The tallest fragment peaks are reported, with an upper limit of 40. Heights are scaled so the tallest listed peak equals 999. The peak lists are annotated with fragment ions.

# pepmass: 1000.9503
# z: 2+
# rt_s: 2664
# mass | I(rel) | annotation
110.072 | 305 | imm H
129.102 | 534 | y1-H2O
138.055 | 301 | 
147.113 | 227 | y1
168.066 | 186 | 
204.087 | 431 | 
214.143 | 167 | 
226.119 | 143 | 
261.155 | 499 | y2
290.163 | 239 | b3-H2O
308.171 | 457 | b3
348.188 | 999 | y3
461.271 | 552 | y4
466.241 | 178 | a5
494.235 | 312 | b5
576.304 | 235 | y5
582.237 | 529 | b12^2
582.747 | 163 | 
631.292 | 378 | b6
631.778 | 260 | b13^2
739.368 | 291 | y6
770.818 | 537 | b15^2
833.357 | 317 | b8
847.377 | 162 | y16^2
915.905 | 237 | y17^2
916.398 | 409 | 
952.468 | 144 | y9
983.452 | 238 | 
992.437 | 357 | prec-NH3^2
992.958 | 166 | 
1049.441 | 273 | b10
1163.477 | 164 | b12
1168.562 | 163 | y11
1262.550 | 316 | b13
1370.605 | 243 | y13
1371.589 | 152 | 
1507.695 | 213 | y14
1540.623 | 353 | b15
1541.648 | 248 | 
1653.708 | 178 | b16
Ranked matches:
1. GIHGEHSDSEGGVYDISNK - 99%
Modified residues: none
Elemental formula: C83H125N25O33
Calculated monoisotopic mass: 1999.8872 Da
Mass error: -0.6 ppm
Explained intensity: 79%
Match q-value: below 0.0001
Measured neutral mass: 1999.886 Da
Order not shown by the fragments: G1-I2, G4-E5, S7-D8, S9-E10

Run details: Origin (species): Dreissena rostriformis bugensis. Sample conditions: material: digestive gland. Digestion enzyme: trypsin. The data come from Q Exactive HF-X.